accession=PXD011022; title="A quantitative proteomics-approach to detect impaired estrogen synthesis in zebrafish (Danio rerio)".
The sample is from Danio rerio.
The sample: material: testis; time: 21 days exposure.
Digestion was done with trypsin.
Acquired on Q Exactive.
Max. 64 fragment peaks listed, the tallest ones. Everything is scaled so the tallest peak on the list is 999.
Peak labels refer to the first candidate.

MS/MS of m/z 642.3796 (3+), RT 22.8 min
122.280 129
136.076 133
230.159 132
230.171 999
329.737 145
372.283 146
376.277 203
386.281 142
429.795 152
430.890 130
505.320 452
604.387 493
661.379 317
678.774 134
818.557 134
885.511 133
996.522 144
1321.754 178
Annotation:
376.277	y1 +K[TMT6plex]
505.320	y2 +E
604.387	y3 +V
996.522	y7
329.737	b2^2+ +[TMT6plex]-K[TMT6plex]A
386.281	b3^2+ +L
429.795	b4^2+ +S
1321.754	b9
661.379	b9^2+
136.076	immonium Y
230.171	tag ion
Match: [TMT6plex]-K[TMT6plex]ALSAGGYDVEK[TMT6plex] (almost certain, 99%)
PTMs: a TMT 6/10/11-plex tag on the N-terminus, a TMT 6/10/11-plex tag on K1 and a TMT 6/10/11-plex tag on K12; Mass error: -3.6 ppm; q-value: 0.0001